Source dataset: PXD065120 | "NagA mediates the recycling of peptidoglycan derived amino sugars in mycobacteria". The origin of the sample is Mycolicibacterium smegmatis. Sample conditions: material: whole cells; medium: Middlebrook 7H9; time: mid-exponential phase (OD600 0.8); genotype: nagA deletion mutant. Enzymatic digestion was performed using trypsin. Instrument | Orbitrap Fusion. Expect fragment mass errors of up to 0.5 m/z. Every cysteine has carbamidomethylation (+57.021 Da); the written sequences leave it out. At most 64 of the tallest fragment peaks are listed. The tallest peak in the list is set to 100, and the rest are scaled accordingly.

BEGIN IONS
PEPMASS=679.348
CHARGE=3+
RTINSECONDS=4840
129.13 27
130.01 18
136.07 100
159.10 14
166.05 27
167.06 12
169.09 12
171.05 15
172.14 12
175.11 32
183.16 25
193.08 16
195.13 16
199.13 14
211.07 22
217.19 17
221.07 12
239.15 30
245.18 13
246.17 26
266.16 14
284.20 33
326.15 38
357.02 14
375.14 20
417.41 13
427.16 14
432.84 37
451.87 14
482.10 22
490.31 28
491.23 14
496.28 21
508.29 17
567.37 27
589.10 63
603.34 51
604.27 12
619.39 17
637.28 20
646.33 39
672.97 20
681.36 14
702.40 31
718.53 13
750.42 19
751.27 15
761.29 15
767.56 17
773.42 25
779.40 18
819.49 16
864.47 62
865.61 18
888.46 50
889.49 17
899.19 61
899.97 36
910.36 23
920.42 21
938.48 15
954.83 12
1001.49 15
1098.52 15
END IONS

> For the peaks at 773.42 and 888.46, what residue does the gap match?
Here the gap is 115.04, a match for aspartate (D) with its residue mass of 115.03.

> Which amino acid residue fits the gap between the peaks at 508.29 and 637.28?
Spacing 128.99 -> glutamate (E), residue mass 129.04.

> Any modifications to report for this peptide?
No modification to report.

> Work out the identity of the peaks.
175.11 [y1 +R] | 246.17 [y2 +A] | 375.14 [y3 +E] | 603.34 [y5 +ID] | 702.40 [y6 +V] | 773.42 [y7 +A] | 888.46 [y8 +D] | 1001.49 [y9 +L] | 1098.52 [y10 +P] | 508.29 [b4] | 637.28 [b5 +E] | 750.42 [b6 +I] | 938.48 [b8 +ST] | 619.39 [b5-H2O] | 920.42 [b8-H2O] | 490.31 [y4 or b4-H2O] | 604.27 [y5+i] | 889.49 [y8+i]

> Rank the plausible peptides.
{"ELHQEISTPLDAVIDEAR": 0.99}

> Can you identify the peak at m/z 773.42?
The ion y7 accounts for m/z 773.42: the last 7 residues (AVIDEAR), charge 1+.

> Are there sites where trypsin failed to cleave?
There are none.

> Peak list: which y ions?
y1, y2, y3, y5, y6, y7, y8, y9 and y10.